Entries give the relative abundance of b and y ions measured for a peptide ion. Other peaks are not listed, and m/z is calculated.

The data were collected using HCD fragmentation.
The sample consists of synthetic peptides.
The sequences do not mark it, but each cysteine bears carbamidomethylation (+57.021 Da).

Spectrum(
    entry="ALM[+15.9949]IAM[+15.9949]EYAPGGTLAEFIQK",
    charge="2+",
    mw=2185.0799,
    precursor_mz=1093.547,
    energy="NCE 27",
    ions=[(147.113, 2, "y1"), (185.128, 2, "b2"), (275.171, 9, "y2"), (332.164, 38, "b3"), (388.255, 9, "y3"), (445.248, 13, "b4"), (516.285, 17, "b5"), (535.324, 15, "y4"), (663.320, 10, "b6"), (664.366, 12, "y5"), (735.404, 10, "y6"), (762.391, 1, "y14^2+"), (792.363, 13, "b7"), (848.488, 2, "y7"), (927.969, 6, "y17^2+"), (955.426, 14, "b8"), (1026.464, 20, "b9"), (1063.578, 5, "y10"), (1160.631, 100, "y11"), (1231.668, 29, "y12"), (1394.731, 11, "y13"), (1523.774, 5, "y14"), (1670.809, 5, "y15"), (1741.847, 6, "y16")]
)

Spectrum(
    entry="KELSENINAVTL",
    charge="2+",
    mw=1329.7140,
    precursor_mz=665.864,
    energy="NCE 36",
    ions=[(132.102, 22, "y1"), (233.150, 100, "y2"), (258.145, 4, "b2"), (332.218, 1, "y3"), (351.177, 4, "b6^2+"), (371.229, 14, "b3"), (407.719, 3, "b7^2+"), (458.261, 5, "b4"), (464.740, 5, "b8^2+"), (500.259, 21, "b9^2+"), (587.304, 13, "b5"), (600.317, 2, "b11^2+"), (701.346, 47, "b6"), (814.430, 37, "b7"), (928.473, 27, "b8"), (999.511, 45, "b9"), (1098.579, 8, "b10")]
)

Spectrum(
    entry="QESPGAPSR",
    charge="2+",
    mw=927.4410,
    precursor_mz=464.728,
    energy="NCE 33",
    ions=[(175.119, 7, "y1"), (258.108, 17, "b2"), (292.661, 63, "y6^2+"), (336.177, 5, "y7^2+"), (345.140, 10, "b3"), (359.204, 57, "y3"), (430.241, 15, "y4"), (487.262, 46, "y5"), (584.315, 100, "y6"), (671.347, 85, "y7"), (800.390, 11, "y8")]
)

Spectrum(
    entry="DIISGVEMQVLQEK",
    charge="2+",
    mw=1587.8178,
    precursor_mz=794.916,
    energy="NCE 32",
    ions=[(147.113, 7, "y1"), (229.118, 100, "b2"), (276.155, 13, "y2"), (342.202, 27, "b3"), (404.214, 21, "y3"), (429.234, 8, "b4"), (486.256, 6, "b5"), (517.298, 41, "y4"), (585.324, 6, "b6"), (616.366, 20, "y5"), (624.319, 1, "y11^2+"), (680.861, 1, "y12^2+"), (714.367, 4, "b7"), (744.425, 14, "y6"), (845.407, 3, "b8"), (875.466, 28, "y7"), (973.466, 2, "b9"), (1004.508, 48, "y8"), (1072.534, 2, "b10"), (1103.577, 11, "y9"), (1160.598, 36, "y10"), (1247.630, 66, "y11"), (1360.714, 10, "y12")]
)

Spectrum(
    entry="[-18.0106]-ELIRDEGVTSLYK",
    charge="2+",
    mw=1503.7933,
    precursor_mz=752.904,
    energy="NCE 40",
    ions=[(147.113, 100, "y1"), (310.176, 72, "y2"), (338.207, 5, "b3"), (398.203, 4, "b7^2+"), (423.260, 8, "y3"), (447.738, 3, "b8^2+"), (494.309, 12, "b4"), (498.261, 11, "b9^2+"), (510.292, 8, "y4"), (609.336, 17, "b5"), (611.340, 6, "y5"), (738.378, 31, "b6"), (795.400, 75, "b7"), (894.468, 31, "b8"), (995.516, 17, "b9"), (1082.548, 80, "b10"), (1195.632, 20, "b11")]
)

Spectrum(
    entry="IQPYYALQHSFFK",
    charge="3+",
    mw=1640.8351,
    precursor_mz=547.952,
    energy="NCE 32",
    ions=[(147.113, 24, "y1"), (242.150, 100, "b2"), (294.181, 23, "y2"), (333.174, 3, "y5^2+"), (441.250, 12, "y3"), (453.745, 4, "y7^2+"), (528.282, 32, "y4"), (570.795, 35, "y9^2+"), (652.327, 30, "y10^2+"), (665.341, 40, "y5"), (700.854, 96, "y11^2+"), (736.366, 9, "b6"), (748.372, 3, "b12^2+"), (793.399, 25, "y6"), (906.483, 40, "y7"), (977.520, 57, "y8"), (1140.584, 86, "y9"), (1303.647, 21, "y10")]
)

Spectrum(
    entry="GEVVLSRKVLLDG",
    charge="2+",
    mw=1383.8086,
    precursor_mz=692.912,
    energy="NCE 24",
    ions=[(187.071, 15, "b2"), (191.066, 5, "y2"), (286.140, 40, "b3"), (304.150, 11, "y3"), (385.208, 20, "b4"), (417.234, 15, "y4"), (484.798, 9, "b9^2+"), (498.292, 8, "b5"), (500.811, 7, "y9^2+"), (516.303, 3, "y5"), (541.340, 29, "b10^2+"), (550.345, 16, "y10^2+"), (585.324, 2, "b6"), (597.882, 43, "b11^2+"), (599.880, 31, "y11^2+"), (644.398, 3, "y6"), (655.396, 100, "b12^2+"), (664.401, 6, "y12^2+"), (741.425, 5, "b7"), (800.499, 3, "y7"), (869.520, 9, "b8"), (887.531, 13, "y8"), (968.589, 20, "b9"), (1000.615, 14, "y9"), (1081.673, 9, "b10"), (1099.683, 8, "y10"), (1198.752, 2, "y11")]
)

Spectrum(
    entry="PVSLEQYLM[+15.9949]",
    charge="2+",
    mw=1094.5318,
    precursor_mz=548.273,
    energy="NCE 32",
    ions=[(166.053, 100, "y1"), (197.128, 9, "b2"), (279.137, 26, "y2"), (284.160, 13, "b3"), (442.201, 7, "y3"), (526.287, 15, "b5"), (654.346, 34, "b6"), (817.409, 17, "b7")]
)

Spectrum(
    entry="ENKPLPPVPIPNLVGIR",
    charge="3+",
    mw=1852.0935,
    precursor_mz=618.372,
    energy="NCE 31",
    ions=[(175.119, 4, "y1"), (340.192, 8, "b6^2+"), (345.224, 8, "y3"), (384.740, 38, "y7^2+"), (388.719, 16, "b7^2+"), (438.253, 4, "b8^2+"), (441.282, 1, "y8^2+"), (444.293, 8, "y4"), (469.241, 2, "b4"), (486.779, 6, "b9^2+"), (489.808, 4, "y9^2+"), (557.377, 7, "y5"), (582.325, 4, "b5"), (636.395, 8, "y12^2+"), (671.420, 9, "y6"), (679.377, 7, "b6"), (768.473, 100, "y7"), (875.499, 21, "b8"), (881.557, 4, "y8"), (978.609, 54, "y9"), (1077.678, 1, "y10"), (1085.635, 3, "b10"), (1174.731, 1, "y11")]
)